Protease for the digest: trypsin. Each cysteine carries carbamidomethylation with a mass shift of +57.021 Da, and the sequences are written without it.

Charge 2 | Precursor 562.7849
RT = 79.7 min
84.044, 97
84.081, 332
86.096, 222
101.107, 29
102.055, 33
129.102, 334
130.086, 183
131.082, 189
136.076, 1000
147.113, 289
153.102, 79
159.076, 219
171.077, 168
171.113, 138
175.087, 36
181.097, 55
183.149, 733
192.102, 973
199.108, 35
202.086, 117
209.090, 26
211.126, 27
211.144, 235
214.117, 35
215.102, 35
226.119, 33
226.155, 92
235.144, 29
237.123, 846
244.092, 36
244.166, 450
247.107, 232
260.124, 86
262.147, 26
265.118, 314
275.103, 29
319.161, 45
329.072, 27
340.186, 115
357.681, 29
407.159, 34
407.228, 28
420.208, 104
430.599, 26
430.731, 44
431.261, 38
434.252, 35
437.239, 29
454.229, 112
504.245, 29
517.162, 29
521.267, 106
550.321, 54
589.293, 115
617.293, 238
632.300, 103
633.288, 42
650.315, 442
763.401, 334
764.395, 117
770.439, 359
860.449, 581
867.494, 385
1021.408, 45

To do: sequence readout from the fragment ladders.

The precursor, m/z 562.7849 with charge state 2+, has neutral mass 1123.555 Da.

The y series is read from the C-terminus and starts from water plus a proton (19.018):
y1 147.113: +128.095 = K
y2 244.166: +97.053 = P
y3 407.228: +163.062 = Y
y4 521.267: +114.039 = N
y5 650.315: +129.048 = E
y6 763.401: +113.086 = L/I
y7 860.449: +97.048 = P
From the last y ion to the intact peptide (MH+): 264.11 = a gap (could be T + Y, in either order)

These steps get as far as <gap 264.11>PLENYPK, leaving the gaps open. Leu and Ile weigh the same, so both are written L.

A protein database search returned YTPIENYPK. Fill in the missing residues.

The gap of 264.11 is YT, calculated 264.111.
The peptide's calculated mass is 1123.555 Da.

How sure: almost certain
Annotated peaks: 147.113 = y1, 244.166 = y2, 407.228 = y3, 521.267 = y4, 650.315 = y5, 763.401 = y6, 860.449 = y7, 430.731 = y7 2+, 265.118 = b2, 129.102 = y1-H2O, 130.086 = y1-NH3, 226.155 = y2-H2O, 504.245 = y4-NH3, 632.300 = y5-H2O, 633.288 = y5-NH3, 247.107 = b2-H2O, 237.123 = a2, 171.113 = TP-CO internal, 181.097 = TP-H2O internal, 183.149 = PI-CO internal, 199.108 = TP internal, 211.144 = PI internal, 244.092 = EN internal, 340.186 = PIE internal, 407.159 = ENY internal, 454.229 = PIEN internal, 617.293 = PIENY internal, 84.044 = immonium E-H2O, 84.081 = immonium K-NH3, 86.096 = immonium L/I, 101.107 = immonium K, 102.055 = immonium E, 136.076 = immonium Y